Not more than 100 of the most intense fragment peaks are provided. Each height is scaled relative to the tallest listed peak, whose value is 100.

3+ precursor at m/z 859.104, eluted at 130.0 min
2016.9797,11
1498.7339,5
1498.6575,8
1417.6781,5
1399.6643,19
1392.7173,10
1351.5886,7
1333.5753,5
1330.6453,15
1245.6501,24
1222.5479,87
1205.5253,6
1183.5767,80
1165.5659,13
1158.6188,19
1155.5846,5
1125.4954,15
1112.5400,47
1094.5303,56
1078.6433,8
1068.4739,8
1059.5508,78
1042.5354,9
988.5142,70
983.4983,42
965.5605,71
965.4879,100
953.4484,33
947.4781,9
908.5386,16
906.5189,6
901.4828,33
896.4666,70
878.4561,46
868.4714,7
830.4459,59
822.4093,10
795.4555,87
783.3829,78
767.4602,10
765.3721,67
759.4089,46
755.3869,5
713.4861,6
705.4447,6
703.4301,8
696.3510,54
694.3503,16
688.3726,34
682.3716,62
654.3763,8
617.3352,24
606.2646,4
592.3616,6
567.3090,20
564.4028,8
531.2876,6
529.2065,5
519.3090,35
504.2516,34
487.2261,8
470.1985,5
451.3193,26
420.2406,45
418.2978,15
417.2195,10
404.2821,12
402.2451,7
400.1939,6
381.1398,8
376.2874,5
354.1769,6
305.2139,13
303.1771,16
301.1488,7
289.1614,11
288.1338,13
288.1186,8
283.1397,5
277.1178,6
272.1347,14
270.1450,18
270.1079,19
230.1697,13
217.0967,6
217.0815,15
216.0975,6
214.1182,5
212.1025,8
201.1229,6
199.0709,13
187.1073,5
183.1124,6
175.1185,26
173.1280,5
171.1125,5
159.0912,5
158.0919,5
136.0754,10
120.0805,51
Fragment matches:
175.1185 → y1
289.1614 → y2
417.2195 → y3
504.2516 → y4
617.3352 → y5
688.3726 → y6
759.4089 → y7
830.4459 → y8
901.4828 → y9
988.5142 → y10
1059.5508 → y11
1158.6188 → y12
1245.6501 → y13
1392.7173 → y14
420.2406 → b1
567.3090 → b2
696.3510 → b3
783.3829 → b4
896.4666 → b5
983.4983 → b6
1112.5400 → b7
1183.5767 → b8
1330.6453 → b9
1417.6781 → b10
158.0919 → y1-NH3
272.1347 → y2-NH3
400.1939 → y3-NH3
487.2261 → y4-NH3
765.3721 → b4-H2O
878.4561 → b5-H2O
965.4879 → b6-H2O
1094.5303 → b7-H2O
1165.5659 → b8-H2O
1399.6643 → b10-H2O
1498.7339 → b11-H2O
755.3869 → a4
868.4714 → a5
1155.5846 → a8
171.1125 → int. VA
173.1280 → int. SL-CO
183.1124 → int. SL-H2O
187.1073 → int. SV
199.0709 → int. ES-H2O
201.1229 → int. SL
214.1182 → int. AAA
216.0975 → int. SQ
217.0815 → int. ES
270.1079 → int. SEA-H2O
277.1178 → int. FE
288.1186 → int. SEA
301.1488 → int. ASAA
120.0805 → imm F
305.2139 → tag ion
Putative IDs:
1. [TMTpro]-N[Deamidated]FESLSEAFSVASAAAALSQNR, probability 0.99
Mods: a TMTpro tag on the N-terminus and deamidation on N1
Elemental formula: C105[13C]7H176N28[15N]2O39
Theoretical neutral mass: 2574.2887 Da
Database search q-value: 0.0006
Source protein: Dolichyl-diphosphooligosaccharide--protein glycosyltransferase subunit 2 (Rpn2, Q9DBG6)
Position in protein: 245-266
Taxon: Mus musculus
Order not fixed by the main ion series: none

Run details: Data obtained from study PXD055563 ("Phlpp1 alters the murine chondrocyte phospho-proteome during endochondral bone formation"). Material from Mus musculus was analysed. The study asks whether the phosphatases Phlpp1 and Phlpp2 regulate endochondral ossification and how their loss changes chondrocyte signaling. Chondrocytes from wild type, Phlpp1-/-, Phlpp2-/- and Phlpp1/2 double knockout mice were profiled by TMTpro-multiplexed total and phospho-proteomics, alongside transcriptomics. The sample: material: chondrocytes; extract: total protein (unenriched); fraction: 01. The protease used was trypsin. For these measurements the instrument was Orbitrap Fusion Lumos.